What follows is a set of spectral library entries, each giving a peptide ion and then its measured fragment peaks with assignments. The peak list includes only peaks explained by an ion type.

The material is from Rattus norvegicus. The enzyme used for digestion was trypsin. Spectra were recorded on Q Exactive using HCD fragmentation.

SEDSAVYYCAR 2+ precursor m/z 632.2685
159.08	58	SA internal
175.12	167	y1
185.06	60	DS-H2O internal
189.09	569	a2
199.07	55	b2-H2O
203.07	92	DS internal
217.08	432	b2
240.13	50	SAV-H2O internal
256.09	171	DSA-H2O internal
258.14	112	SAV internal
274.10	48	DSA internal
314.10	71	b3-H2O
327.13	85	YY internal
332.11	189	b3
349.16	63	y3
401.13	61	b4-H2O
419.14	58	b4
472.17	71	b5-H2O
490.18	73	b5
495.20	61	y4-NH3
512.23	261	y4
675.29	999	y5
774.36	709	y6
845.39	362	y7
932.42	440	y8
1047.45	650	y9
How sure: firm, 99%

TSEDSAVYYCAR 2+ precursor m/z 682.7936
161.09	287	a2
171.08	218	b2-H2O
175.12	93	y1
189.09	302	b2
199.07	48	SE-H2O internal
217.08	115	SE internal
227.07	72	ED-H2O internal
245.08	76	ED internal
246.16	42	y2
256.09	95	DSA-H2O internal
258.14	218	SAV internal
274.10	76	DSA internal
300.12	145	b3-H2O
314.10	105	SED-H2O internal
332.11	126	SED internal
332.14	40	y3-NH3
349.17	139	y3
430.14	38	YYC internal
433.16	82	b4
495.20	84	y4-NH3
512.23	340	y4
573.21	37	b6-H2O
675.29	999	y5
774.36	714	y6
845.40	487	y7
932.43	582	y8
1047.45	589	y9
1158.50	37	y10-H2O
1176.50	419	y10
How sure: firm, 99%